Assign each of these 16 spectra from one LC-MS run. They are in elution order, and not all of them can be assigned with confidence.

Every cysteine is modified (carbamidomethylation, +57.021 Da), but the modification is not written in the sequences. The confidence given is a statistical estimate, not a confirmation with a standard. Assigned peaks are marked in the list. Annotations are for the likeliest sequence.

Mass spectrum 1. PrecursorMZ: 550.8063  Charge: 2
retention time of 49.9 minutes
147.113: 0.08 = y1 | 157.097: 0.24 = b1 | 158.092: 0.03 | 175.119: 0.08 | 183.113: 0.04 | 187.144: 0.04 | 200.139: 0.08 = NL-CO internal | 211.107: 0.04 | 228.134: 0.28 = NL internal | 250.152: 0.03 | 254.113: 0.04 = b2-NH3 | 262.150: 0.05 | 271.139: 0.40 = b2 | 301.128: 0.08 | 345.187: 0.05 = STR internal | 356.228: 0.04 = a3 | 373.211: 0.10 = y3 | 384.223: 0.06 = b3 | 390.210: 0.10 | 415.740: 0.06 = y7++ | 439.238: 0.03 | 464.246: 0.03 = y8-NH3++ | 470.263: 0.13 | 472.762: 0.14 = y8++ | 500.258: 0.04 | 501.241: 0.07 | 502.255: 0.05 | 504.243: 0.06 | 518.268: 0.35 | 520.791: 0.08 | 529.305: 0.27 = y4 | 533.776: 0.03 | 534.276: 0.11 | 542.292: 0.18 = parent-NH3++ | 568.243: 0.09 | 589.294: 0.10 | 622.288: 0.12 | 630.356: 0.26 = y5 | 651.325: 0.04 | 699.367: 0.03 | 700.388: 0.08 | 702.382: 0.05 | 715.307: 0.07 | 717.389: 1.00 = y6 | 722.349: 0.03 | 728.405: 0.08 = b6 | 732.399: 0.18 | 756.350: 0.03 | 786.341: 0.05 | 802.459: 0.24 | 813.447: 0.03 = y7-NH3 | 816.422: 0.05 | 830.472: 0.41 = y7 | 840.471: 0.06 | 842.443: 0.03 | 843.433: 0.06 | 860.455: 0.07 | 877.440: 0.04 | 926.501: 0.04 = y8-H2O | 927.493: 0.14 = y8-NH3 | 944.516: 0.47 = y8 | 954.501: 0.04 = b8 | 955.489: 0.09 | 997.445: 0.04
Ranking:
1. [Carbamyl]-LNLSTRPEK (very strong)

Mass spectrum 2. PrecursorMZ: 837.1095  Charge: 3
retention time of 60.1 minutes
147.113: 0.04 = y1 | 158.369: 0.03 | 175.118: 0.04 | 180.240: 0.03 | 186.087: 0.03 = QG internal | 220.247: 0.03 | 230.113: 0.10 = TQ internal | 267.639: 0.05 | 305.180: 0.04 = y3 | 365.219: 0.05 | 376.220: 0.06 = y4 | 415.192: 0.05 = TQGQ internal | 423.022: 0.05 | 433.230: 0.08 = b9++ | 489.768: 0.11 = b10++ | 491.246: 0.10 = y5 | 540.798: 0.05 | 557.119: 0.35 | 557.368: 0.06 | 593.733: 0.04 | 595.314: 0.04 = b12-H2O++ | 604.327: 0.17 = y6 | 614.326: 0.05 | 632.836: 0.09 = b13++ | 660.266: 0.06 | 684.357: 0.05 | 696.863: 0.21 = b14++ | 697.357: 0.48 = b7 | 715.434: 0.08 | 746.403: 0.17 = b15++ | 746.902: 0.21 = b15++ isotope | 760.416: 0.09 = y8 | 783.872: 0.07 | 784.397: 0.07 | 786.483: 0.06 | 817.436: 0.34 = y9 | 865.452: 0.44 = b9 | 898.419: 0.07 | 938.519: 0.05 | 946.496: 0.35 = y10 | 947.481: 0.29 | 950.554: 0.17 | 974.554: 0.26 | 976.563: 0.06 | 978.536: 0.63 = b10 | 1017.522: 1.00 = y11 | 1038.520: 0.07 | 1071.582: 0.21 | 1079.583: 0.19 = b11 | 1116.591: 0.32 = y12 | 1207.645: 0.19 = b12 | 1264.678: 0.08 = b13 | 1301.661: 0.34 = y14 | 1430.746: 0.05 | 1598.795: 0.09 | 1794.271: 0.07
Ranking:
1. SPRPTSAPAITQGQVAEGGVLDASAK as its M+1 isotope (strong)

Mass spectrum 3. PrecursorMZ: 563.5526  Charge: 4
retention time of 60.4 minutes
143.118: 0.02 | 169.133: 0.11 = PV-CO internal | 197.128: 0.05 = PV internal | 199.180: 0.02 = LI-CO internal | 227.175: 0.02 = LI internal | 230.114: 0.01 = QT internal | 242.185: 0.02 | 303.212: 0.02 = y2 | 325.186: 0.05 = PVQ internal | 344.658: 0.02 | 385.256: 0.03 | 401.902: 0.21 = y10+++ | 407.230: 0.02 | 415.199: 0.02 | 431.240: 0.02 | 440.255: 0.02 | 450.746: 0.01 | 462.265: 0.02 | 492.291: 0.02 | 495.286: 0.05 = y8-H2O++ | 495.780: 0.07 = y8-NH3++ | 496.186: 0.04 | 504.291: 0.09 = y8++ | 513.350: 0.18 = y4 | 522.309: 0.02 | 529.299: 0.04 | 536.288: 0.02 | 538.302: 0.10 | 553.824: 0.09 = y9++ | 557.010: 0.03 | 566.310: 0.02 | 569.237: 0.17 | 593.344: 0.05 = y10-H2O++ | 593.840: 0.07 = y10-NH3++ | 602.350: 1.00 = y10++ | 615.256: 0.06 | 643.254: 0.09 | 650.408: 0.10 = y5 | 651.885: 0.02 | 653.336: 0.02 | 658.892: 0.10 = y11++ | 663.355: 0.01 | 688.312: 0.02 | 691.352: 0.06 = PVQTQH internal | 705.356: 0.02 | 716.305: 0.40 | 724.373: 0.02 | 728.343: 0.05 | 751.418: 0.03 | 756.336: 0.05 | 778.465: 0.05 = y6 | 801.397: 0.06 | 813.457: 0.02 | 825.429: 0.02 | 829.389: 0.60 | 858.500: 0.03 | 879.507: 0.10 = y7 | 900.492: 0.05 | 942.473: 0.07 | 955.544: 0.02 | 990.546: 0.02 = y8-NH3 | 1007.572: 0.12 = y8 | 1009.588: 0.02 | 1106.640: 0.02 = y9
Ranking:
1. [Acetyl]-M[Oxidation]IPCDFLIPVQTQHPIRK (strong)

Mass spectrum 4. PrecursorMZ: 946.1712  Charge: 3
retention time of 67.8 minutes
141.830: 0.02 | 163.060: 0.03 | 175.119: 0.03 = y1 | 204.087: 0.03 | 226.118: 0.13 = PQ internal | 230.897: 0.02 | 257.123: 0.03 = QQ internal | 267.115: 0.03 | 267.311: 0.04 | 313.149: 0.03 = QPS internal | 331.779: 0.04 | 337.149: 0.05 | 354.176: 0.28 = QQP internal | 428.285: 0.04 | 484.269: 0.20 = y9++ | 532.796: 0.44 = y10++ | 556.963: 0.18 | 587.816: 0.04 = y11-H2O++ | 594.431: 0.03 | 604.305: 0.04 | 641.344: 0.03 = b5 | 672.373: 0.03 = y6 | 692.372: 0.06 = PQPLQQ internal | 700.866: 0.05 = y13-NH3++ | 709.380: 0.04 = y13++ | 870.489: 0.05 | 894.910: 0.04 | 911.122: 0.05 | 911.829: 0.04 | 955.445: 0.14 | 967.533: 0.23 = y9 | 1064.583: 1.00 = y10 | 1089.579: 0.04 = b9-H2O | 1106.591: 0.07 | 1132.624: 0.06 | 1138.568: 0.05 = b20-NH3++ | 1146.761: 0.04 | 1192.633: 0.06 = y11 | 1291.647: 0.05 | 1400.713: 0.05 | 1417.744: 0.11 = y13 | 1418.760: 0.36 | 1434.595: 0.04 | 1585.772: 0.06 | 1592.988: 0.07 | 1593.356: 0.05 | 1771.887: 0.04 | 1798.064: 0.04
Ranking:
1. [Carbamyl]-MLKPQPLQQPSQPQQPPPTQQAVAR (strong)

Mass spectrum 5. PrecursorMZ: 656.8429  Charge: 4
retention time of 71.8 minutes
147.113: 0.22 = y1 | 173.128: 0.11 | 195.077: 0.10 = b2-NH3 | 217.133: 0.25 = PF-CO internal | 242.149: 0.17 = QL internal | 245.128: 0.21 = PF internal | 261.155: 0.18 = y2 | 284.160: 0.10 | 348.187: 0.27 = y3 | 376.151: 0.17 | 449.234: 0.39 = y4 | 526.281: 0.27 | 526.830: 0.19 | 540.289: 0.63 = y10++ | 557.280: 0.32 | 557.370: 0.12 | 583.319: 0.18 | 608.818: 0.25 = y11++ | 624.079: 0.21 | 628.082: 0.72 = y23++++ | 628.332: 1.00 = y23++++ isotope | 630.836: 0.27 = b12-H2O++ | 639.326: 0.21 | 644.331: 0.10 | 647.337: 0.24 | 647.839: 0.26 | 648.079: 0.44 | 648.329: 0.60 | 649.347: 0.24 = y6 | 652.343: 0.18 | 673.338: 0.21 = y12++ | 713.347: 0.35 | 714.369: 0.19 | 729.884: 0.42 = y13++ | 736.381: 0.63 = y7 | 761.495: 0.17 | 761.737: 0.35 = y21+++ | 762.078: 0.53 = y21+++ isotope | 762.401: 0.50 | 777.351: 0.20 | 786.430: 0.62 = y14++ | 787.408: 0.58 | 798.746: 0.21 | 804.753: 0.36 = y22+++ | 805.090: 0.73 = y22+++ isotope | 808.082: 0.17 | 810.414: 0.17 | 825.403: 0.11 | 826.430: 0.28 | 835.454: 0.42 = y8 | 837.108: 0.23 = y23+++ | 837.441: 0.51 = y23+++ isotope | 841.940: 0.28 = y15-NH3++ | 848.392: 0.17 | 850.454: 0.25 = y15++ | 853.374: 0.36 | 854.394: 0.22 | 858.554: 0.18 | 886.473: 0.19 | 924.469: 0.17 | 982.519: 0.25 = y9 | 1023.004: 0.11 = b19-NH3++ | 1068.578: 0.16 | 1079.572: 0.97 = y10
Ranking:
1. NPETRPSAAQLLEHPFVSSITSNK as its M+1 isotope (strong)

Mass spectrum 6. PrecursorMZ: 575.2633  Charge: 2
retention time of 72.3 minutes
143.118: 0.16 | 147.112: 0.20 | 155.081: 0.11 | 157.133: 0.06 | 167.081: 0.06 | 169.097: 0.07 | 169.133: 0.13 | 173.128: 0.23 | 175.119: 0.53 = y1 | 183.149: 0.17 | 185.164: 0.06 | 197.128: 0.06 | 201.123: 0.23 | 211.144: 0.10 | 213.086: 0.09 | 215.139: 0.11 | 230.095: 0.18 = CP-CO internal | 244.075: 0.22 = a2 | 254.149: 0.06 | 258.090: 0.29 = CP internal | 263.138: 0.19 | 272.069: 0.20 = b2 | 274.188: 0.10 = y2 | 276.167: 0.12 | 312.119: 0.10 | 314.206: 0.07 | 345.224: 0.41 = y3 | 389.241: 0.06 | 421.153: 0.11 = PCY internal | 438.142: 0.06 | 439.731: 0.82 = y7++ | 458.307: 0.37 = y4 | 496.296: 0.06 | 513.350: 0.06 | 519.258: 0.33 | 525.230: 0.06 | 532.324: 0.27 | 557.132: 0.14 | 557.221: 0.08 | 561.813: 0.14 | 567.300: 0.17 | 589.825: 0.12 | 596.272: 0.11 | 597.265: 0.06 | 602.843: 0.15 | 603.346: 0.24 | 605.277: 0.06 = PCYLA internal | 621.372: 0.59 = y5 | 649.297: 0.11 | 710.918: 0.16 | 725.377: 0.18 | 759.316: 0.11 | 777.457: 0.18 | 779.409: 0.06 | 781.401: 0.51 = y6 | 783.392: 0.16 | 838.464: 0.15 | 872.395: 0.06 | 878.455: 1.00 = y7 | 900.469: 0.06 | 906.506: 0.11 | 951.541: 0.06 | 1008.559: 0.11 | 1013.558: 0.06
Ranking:
1. [Gln->pyro-Glu]-QCPCYLAVR (very strong)

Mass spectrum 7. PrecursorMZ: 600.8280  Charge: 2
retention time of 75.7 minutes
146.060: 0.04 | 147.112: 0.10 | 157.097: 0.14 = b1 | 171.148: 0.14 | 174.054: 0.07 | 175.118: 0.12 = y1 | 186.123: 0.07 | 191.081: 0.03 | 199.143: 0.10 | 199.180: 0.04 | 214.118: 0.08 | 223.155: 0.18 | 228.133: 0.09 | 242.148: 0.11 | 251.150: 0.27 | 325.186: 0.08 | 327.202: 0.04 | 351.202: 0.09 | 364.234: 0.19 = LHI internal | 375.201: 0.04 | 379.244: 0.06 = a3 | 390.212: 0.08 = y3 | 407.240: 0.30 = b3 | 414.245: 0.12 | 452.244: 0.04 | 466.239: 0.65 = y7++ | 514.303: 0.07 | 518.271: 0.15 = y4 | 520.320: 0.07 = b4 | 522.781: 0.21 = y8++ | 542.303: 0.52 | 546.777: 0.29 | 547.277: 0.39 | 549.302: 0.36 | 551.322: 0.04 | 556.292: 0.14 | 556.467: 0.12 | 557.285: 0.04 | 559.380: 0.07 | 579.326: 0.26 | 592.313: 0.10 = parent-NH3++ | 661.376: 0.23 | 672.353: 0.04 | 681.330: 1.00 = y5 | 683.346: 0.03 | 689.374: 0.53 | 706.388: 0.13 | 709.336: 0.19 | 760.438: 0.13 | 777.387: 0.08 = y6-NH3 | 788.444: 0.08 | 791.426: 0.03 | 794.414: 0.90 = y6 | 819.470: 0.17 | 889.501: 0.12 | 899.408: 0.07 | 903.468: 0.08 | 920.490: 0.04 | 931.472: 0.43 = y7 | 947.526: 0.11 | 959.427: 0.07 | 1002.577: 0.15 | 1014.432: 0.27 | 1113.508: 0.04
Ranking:
1. [Carbamyl]-LLHIYQQSR (very strong)

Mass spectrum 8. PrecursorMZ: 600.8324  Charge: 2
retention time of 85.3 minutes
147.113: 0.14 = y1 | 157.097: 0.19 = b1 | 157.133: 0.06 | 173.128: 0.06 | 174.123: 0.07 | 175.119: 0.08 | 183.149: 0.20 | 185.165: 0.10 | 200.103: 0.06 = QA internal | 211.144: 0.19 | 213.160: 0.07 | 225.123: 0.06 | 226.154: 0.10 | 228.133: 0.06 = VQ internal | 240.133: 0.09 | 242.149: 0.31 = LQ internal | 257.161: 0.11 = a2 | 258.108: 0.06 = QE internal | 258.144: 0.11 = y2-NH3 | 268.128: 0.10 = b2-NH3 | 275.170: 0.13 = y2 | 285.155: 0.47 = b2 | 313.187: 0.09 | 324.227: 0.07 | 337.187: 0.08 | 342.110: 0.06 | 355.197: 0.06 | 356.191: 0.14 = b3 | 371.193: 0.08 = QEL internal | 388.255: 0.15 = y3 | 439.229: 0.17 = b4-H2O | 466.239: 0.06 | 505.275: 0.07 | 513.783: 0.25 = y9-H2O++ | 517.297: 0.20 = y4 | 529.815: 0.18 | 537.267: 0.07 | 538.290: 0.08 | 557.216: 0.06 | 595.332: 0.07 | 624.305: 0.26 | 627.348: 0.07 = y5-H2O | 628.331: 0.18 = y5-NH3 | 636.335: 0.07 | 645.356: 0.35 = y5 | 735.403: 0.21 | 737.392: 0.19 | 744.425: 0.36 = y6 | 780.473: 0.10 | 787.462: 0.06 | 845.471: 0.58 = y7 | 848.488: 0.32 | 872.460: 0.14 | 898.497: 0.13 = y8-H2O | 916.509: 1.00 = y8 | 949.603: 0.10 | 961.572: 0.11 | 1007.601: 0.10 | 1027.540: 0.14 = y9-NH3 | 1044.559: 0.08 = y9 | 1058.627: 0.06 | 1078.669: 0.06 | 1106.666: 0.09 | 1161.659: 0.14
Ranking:
1. [Carbamyl]-LQATVQELQK (very strong)

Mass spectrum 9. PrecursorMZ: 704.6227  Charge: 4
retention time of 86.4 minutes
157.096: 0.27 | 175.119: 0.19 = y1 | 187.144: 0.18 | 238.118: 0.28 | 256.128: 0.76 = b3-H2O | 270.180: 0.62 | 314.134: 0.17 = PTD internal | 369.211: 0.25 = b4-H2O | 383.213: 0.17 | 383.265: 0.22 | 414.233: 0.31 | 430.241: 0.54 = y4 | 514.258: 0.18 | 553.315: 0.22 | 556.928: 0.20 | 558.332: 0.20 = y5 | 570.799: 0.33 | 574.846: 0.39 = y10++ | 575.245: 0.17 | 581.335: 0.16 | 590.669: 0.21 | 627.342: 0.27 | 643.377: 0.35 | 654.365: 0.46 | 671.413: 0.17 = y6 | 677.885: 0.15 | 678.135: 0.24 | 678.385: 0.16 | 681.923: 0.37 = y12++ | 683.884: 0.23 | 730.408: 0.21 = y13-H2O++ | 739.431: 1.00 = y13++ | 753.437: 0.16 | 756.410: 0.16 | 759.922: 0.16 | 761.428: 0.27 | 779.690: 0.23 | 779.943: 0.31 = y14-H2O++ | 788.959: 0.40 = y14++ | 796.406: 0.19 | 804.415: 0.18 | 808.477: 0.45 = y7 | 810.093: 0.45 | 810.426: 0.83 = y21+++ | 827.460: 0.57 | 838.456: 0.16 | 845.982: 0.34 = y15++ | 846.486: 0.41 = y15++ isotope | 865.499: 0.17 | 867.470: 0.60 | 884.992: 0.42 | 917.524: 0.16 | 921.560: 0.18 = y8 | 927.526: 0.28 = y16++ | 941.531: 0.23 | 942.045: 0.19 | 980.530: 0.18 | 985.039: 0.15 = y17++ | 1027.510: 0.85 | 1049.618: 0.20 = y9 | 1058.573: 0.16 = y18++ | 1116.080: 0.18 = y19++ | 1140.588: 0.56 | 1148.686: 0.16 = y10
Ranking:
1. ATTLPTDFN[Deamidated]YNVDTLVQLHLKPGTR (moderate)
2. ATTLPTDFNYN[Deamidated]VDTLVQLHLKPGTR (very weak)
The site of the modification is ambiguous.

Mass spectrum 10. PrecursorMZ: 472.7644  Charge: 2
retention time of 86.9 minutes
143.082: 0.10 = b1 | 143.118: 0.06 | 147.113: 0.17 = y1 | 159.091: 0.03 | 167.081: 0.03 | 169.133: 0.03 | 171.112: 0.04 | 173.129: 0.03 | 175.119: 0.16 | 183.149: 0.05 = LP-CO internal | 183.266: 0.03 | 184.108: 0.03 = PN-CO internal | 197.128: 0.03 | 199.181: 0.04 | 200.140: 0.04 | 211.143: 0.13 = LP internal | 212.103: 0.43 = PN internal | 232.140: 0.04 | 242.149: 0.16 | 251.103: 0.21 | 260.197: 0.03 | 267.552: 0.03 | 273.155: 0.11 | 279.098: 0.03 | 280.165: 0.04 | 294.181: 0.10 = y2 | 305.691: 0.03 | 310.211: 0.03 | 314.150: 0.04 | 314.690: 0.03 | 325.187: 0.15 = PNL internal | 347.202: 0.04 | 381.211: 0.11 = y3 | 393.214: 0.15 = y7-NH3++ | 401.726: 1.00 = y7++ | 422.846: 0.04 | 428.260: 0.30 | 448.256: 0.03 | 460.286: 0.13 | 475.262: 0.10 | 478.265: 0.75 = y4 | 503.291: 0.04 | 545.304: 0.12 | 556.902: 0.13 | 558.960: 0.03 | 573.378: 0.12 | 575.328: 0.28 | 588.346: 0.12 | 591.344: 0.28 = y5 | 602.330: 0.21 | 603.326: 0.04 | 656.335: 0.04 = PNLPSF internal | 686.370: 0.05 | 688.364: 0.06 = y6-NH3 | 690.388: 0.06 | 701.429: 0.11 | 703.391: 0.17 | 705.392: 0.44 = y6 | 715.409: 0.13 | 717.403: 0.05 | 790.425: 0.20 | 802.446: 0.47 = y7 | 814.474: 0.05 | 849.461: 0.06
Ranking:
1. [Carbamyl]-VPNLPSFK (very strong)

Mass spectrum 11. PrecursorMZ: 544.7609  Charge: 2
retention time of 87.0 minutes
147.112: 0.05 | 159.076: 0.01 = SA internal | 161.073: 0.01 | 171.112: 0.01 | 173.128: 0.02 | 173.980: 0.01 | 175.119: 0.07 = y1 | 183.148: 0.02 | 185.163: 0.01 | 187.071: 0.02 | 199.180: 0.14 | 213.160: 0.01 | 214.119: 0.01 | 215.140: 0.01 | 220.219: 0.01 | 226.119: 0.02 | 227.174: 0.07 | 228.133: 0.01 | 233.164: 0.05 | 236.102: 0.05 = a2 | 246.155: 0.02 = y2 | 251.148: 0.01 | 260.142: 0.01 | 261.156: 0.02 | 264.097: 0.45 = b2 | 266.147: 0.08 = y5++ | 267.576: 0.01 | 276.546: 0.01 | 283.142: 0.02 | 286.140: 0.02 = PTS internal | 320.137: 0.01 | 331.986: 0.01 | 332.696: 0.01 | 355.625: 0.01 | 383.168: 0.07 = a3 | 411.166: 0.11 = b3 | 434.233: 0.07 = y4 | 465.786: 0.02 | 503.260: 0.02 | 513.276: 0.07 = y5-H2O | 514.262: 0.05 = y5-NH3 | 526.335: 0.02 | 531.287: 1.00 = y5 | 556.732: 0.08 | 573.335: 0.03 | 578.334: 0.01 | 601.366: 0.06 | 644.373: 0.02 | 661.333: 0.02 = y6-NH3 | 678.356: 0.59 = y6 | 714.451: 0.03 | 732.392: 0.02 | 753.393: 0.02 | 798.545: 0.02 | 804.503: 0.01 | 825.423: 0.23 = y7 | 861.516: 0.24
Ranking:
1. [Carbamyl]-GYFFPTSAR (very strong)

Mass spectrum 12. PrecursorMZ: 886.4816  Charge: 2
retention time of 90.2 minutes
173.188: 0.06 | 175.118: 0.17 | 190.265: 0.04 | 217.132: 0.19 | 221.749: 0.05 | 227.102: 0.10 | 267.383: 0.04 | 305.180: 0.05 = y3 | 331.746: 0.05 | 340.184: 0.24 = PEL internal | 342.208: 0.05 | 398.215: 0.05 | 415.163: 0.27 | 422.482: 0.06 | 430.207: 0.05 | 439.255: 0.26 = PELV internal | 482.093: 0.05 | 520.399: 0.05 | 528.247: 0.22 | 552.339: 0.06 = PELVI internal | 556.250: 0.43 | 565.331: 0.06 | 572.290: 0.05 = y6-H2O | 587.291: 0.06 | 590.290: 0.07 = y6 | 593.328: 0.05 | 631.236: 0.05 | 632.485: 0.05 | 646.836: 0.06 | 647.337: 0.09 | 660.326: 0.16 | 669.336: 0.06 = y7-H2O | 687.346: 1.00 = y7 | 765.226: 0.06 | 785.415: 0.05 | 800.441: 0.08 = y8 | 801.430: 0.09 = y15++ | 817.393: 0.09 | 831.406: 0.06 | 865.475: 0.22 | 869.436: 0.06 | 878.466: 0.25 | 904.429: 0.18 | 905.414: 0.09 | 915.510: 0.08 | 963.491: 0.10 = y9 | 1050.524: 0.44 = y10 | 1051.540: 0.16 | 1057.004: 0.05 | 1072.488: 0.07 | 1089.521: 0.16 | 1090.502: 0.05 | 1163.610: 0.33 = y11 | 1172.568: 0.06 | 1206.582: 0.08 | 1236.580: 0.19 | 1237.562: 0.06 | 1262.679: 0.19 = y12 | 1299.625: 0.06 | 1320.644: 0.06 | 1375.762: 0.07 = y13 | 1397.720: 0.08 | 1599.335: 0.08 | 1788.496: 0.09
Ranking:
1. [Acetyl]-KPELVISYLPPGMASK (strong)
2. K[Acetyl]PELVISYLPPGMASK (very weak)
The site of the modification is ambiguous.

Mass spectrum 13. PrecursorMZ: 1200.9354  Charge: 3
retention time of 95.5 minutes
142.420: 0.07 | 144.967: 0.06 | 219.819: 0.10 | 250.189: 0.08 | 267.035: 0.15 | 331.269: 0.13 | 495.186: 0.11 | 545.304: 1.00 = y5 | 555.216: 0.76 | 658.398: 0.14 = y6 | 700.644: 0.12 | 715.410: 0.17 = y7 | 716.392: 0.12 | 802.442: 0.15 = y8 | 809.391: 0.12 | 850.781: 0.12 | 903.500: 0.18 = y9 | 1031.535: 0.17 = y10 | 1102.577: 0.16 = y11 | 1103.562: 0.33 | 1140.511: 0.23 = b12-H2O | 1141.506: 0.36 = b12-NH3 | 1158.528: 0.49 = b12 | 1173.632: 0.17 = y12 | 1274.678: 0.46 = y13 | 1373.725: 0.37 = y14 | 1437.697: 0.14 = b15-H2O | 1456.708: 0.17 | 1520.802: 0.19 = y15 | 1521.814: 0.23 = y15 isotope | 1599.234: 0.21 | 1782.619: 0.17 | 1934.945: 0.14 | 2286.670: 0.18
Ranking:
1. LGCSPANGNSTVPSLPDNNALFVTAAQTSGLPSSVR as its M+1 isotope (strong)

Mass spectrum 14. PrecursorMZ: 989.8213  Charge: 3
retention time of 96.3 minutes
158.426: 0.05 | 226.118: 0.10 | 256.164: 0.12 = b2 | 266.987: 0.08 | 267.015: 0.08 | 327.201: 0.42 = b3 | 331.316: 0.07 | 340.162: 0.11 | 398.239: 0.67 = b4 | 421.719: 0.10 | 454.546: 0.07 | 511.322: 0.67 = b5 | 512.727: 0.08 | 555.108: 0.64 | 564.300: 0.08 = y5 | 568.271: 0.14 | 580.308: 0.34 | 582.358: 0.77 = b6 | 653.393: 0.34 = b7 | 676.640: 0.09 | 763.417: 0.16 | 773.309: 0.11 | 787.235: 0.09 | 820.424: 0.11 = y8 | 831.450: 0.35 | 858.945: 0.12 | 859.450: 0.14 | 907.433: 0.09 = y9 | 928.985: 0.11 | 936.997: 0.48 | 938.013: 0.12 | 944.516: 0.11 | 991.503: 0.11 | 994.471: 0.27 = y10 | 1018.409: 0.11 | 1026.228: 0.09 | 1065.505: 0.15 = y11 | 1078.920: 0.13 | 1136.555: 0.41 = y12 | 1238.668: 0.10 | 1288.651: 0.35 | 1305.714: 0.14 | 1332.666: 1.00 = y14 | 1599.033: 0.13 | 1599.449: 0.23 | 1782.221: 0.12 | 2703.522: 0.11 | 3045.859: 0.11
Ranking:
1. [Carbamyl]-VLAALAASSGSSSASSSSAPVAASSGQATTQSK (strong)

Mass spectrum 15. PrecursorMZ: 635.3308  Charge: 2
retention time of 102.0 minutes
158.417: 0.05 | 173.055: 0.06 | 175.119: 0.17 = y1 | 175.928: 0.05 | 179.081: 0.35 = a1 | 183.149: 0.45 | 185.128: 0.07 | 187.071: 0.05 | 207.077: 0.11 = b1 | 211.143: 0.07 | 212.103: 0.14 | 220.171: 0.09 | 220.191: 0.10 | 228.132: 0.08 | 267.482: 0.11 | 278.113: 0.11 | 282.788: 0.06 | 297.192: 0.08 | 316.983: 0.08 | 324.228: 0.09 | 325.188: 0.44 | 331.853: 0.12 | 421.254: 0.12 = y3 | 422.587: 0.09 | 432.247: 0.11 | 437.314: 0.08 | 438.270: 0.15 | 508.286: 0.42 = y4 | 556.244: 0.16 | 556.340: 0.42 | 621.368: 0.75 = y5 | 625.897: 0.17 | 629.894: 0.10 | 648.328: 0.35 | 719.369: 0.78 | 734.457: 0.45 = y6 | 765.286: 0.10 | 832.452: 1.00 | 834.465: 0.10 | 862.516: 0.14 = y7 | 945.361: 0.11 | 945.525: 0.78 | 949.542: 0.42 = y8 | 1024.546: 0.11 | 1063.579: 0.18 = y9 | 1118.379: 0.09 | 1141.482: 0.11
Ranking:
1. [Carbamyl]-YNSQLLSFVR (very strong)

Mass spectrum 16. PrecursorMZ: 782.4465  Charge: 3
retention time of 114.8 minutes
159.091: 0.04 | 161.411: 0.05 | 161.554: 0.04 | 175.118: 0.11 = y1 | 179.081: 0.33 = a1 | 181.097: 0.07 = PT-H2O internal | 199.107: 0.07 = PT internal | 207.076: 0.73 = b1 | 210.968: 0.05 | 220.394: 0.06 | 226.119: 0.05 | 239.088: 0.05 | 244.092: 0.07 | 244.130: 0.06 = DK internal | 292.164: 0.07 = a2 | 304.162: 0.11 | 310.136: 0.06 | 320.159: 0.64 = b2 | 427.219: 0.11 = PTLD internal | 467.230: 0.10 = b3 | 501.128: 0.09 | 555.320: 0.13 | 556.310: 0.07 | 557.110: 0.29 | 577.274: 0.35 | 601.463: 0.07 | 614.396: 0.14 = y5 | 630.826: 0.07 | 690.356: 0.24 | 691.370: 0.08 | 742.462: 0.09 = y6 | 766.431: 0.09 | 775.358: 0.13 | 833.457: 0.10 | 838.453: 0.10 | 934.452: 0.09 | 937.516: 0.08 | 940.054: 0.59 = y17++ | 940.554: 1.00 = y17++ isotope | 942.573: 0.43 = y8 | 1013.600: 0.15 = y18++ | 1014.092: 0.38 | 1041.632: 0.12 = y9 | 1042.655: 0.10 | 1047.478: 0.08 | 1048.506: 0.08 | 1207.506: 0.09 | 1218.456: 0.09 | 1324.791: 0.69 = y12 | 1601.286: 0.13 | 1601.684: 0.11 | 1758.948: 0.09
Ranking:
1. [Carbamyl]-YIFPTLDKPSVVSLQNLIVR (strong)

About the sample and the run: Sampled organism(s): Homo sapiens. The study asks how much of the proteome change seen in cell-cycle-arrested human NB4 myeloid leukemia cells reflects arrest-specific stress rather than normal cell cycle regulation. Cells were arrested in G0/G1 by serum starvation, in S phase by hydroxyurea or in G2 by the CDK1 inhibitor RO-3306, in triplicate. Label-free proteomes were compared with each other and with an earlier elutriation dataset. Experimental condition: strain: NB4; material: cells; medium: RPMI-1640; method: label-free nanoLC-MS/MS, Q Exactive, Top10 HCD. Protease for the digest: trypsin. MS/MS fragmentation: HCD.